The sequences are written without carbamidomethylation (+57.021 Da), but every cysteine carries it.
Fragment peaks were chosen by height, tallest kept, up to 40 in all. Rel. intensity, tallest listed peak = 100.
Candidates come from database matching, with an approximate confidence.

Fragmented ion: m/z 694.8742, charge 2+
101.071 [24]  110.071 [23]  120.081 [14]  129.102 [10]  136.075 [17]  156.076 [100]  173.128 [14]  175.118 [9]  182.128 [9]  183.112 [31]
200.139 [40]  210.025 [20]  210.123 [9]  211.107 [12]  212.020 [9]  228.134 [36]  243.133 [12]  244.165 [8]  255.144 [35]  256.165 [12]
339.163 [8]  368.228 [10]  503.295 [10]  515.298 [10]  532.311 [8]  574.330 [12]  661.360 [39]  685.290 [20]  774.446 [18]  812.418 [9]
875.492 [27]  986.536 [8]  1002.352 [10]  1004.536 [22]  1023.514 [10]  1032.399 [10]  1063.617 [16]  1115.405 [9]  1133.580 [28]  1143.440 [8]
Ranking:
* AAIEETLSATLNR	99%
Mods: none; Molecular formula: C58H101N17O22; Calculated mass: 1387.7307 Da; Error: +2.3 ppm; Bonds covered: 8 of 12; Species: Marchantia polymorpha; Precursor neutral mass: 1387.734 Da; Residues the ladder does not order: A1-I3, T10-N12
Fragment matches: y1 175.118; b3 256.165; y4 503.295; y5 574.330; y6 661.360; y7 774.446; y8 875.492; y9 1004.536; y10 1133.580

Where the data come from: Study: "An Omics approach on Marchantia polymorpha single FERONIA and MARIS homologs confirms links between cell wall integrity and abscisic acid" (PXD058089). The biological material was derived from Marchantia polymorpha. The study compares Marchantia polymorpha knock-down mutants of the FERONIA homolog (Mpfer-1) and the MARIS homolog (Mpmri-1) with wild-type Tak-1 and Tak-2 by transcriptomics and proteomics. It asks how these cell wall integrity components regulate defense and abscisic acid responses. Recorded for this sample: run type: fraction series; material: thallus with rhizoids; pooled conditions: Tak-1, Tak-2, Mpfer-1, Mpmri-1; extract: strong cation exchange fractionation; fraction: SCX fraction 6. Proteolysis: trypsin. Acquisition details: instrument Q Exactive Plus, fragmentation HCD.